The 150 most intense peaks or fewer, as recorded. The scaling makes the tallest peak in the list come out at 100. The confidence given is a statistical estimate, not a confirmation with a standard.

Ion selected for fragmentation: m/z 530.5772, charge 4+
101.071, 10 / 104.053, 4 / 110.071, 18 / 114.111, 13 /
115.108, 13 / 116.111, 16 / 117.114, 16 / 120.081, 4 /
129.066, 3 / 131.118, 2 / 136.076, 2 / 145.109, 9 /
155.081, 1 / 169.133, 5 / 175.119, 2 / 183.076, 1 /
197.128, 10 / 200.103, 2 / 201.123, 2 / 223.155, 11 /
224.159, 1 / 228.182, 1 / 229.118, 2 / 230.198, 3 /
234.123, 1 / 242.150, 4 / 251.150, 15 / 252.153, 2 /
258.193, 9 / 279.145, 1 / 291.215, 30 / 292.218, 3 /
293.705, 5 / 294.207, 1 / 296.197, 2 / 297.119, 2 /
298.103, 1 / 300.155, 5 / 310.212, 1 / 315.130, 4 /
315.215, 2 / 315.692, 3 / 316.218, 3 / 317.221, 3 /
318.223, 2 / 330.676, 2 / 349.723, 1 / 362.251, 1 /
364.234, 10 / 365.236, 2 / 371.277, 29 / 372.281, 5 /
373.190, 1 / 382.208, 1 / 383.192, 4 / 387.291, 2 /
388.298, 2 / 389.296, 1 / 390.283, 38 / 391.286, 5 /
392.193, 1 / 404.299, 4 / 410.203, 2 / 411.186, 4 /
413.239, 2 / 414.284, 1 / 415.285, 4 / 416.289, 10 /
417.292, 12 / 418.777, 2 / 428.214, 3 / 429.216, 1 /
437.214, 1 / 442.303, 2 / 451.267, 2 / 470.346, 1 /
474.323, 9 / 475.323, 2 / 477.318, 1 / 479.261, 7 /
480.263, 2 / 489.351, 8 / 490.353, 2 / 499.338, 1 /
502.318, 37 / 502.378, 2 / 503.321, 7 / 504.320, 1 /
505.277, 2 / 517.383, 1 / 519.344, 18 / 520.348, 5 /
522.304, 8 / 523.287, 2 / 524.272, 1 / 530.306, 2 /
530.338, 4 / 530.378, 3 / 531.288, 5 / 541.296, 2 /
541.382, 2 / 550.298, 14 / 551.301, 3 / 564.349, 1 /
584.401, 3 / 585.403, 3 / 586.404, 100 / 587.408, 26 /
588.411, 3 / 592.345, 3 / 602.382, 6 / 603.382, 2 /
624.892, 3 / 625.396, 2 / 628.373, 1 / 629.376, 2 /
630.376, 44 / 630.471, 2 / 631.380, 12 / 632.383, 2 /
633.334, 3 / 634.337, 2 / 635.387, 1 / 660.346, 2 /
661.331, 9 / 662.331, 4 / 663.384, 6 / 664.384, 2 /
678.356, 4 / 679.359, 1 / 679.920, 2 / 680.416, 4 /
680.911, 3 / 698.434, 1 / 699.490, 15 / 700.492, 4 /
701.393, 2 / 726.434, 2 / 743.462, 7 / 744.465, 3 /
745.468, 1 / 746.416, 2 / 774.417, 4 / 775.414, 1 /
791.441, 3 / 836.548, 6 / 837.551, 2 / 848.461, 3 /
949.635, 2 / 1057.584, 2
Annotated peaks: y1 +K[iTRAQ4plex] (291.215), y2 +V (390.283), y3 +V (489.351), y4 +P (586.404), y4(2+) (293.705), y5 +I (699.490), y6 +H (836.548), y6(2+) (418.777), y7 +L (949.635), y10(2+) +ADI (624.892), b1 +[iTRAQ4plex]-I (258.193), b2 +L (371.277), b3 +M (502.318), b4 +Q (630.376), b5 +L (743.462), b8 +QAD (1057.584), y11-H2O(2+) (679.920), b5-NH3 (726.434), a1 (230.198), a3 (474.323), a4 (602.382), internal-PV-CO (169.133), internal-PV (197.128), internal-QA (200.103), internal-DI-CO (201.123), internal-LH-CO (223.155), internal-DI (229.118), internal-QL (242.150), internal-LH (251.150), internal-PVV (296.197), internal-ADI (300.155), internal-IPV (310.212), internal-QAD (315.130), internal-ILH (364.234), internal-LMQ (373.190), internal-ADIL (413.239), internal-LQAD (428.214), internal-ILHI (477.318), internal-DILH (479.261), Imm-Q (101.071), Imm-M (104.053), Imm-H (110.071), tag ion (145.109), tag reporter (114.111), tag reporter (115.108), tag reporter (116.111), tag reporter (117.114), internal-LH-CO+i (224.159), internal-LH+i (252.153), y1+i (292.218), y4(2+)+i (294.207), internal-ILH+i (365.236), b2+i (372.281), y2+i (391.286), internal-LQAD+i (429.216), a3+i (475.323), internal-DILH+i (480.263), y3+i (490.353), b3+i (503.321), b3+2i (504.320), y4+i (587.408), y4+2i (588.411), a4+i (603.382), y10(2+)+i (625.396), b4+i (631.380), b4+2i (632.383), y5+i (700.492), b5+i (744.465), b5+2i (745.468), y6+i (837.551)
Ranking: {"[iTRAQ4plex]-ILMQLQADILHIPVVK[iTRAQ4plex]": "confident"}
Modifications: an iTRAQ 4-plex tag on the N-terminus and an iTRAQ 4-plex tag on K16
Molecular formula: C93[13C]6H171N23[15N]2O23S
Matched intensity: 73%
Bonds covered: 14 of 15
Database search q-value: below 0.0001
Protein's organism: Mus musculus
Neutral mass: 2118.280 Da
Residues the ladder does not order: A7-D8

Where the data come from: Source organism: Mus musculus. Sample details: material: sperm; itraq mix: Cmtm4 knockout and wild type. The digesting enzyme was trypsin. Run on Q Exactive.